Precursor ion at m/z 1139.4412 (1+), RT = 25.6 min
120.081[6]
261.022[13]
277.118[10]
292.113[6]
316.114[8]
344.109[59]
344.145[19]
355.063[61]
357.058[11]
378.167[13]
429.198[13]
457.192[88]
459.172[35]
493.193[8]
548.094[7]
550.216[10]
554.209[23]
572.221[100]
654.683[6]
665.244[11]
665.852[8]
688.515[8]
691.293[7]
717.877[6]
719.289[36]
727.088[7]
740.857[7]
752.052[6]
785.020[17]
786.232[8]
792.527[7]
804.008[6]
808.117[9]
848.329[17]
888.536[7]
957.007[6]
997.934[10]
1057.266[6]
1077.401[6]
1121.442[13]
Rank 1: (ac)-ADDLDFETGD, probability 99%
Molecular formula: C47H66N10O23 | Error: +3.2 ppm | Cleavages seen: 5 of 9 | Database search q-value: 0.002 | Measured neutral mass: 1138.434 Da | Residues the ladder does not order: A1-D3, T8-D10
Fragment ions: 292.11: y3; 344.11: b3; 457.19: b4; 572.22: b5; 719.29: b6; 848.33: b7; 550.22: y5-H2O; 665.24: y6-H2O; 554.21: b5-H2O; 316.11: a3; 429.20: a4; 691.29: a6; 277.12: FE internal; 344.15: DDL internal; 378.17: FET internal; 459.17: DDLD internal; 493.19: DFET internal; 120.08: immonium F

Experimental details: The sample analysed here came from Homo sapiens. Experimental condition: strain: A375; material: melanoma cells; extract: MHC class I immunopeptides (mild acid elution); method: Orbitrap Astral, data dependent acquisition. No protease step here; the peptides were measured undigested. The spectra were recorded with HCD fragmentation.